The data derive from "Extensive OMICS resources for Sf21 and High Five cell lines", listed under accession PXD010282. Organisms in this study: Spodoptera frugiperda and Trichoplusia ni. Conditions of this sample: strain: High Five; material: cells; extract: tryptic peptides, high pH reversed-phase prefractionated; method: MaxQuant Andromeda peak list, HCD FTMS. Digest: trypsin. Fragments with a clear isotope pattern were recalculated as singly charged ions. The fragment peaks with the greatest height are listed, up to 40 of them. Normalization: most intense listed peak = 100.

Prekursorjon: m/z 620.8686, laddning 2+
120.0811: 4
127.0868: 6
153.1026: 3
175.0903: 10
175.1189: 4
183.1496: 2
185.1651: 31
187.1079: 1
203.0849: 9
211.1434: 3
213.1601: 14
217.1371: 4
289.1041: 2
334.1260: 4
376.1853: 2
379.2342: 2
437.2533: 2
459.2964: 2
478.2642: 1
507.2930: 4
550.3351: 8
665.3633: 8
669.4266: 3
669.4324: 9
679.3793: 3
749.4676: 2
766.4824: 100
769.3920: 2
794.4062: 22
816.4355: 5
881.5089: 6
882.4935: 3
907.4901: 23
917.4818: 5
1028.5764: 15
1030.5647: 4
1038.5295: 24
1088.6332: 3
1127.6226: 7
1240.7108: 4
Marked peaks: 120.0811 is Imm-F; 183.1496 is int(PL-28); 185.1651 is a2; 211.1434 is int(PL); 213.1601 is b2; 376.1853 is int(IFD); 379.2342 is int(PPLA); 459.2964 is y4; 507.2930 is int(PPLAQ); 669.4266 is y6; 766.4824 is y7; 881.5089 is y8; 1028.5764 is y9
Peptide: VIFDPPLAQIK
Confidence: confident, 99%
Elemental formula: C60H97N13O15; Precursor error: -0.1 ppm; Share of listed intensity explained: 51%; Protein match: Collagen alpha-1(IV) chain (LOC113501211, A0A7E5WD26); Organism: Trichoplusia ni; Residues whose order the peaks leave open: V1-I2, P6-L7, A8-K11